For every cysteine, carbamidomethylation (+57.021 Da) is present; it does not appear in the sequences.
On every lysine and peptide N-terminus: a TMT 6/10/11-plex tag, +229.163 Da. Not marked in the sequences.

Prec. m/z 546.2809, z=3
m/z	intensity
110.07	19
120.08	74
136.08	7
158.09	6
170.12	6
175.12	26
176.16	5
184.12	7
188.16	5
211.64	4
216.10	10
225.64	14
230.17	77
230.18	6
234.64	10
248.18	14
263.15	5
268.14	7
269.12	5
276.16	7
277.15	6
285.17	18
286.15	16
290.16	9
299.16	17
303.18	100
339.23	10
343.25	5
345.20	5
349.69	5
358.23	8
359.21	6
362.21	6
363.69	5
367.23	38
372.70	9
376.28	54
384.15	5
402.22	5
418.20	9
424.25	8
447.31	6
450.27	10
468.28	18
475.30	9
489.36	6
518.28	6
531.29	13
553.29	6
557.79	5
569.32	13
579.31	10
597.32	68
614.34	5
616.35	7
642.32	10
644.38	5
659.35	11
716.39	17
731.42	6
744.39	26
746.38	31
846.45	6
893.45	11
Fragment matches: 175.12 -> y1, 303.18 -> y2, 418.20 -> y3, 531.29 -> y4, 659.35 -> y5, 746.38 -> y6, 893.45 -> y7, 367.23 -> b1, 184.12 -> b1^2+, 468.28 -> b2, 234.64 -> b2^2+, 597.32 -> b3, 299.16 -> b3^2+, 744.39 -> b4, 372.70 -> b4^2+, 158.09 -> y1-NH3, 285.17 -> y2-H2O, 286.15 -> y2-NH3, 642.32 -> y5-NH3, 450.27 -> b2-H2O, 225.64 -> b2-H2O^2+, 579.31 -> b3-H2O, 290.16 -> b3-H2O^2+, 363.69 -> b4-H2O^2+, 339.23 -> a1, 569.32 -> a3, 716.39 -> a4, 216.10 -> int SQ, 110.07 -> imm H, 120.08 -> imm F, 230.17 -> cleaved tag
Top hit: HTEFFSQLDQR
P(correct): 0.99
Close rivals: none close
Modified residues: only the fixed ones
Calculated monoisotopic mass: 1635.8208 Da
Bond coverage: 10 of 10
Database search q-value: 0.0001
Observed mass: 1635.821 Da
Stretches of unproven order: none

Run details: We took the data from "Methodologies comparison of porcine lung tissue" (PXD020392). Sample species: Sus scrofa domesticus. Experimental condition: material: lung tissue; tmt mix: control and hydrogen sulfide inhalation lung samples; fraction: fraction 4. Digest: trypsin. MS2 spectra: HCD, acquired on Orbitrap Fusion Lumos.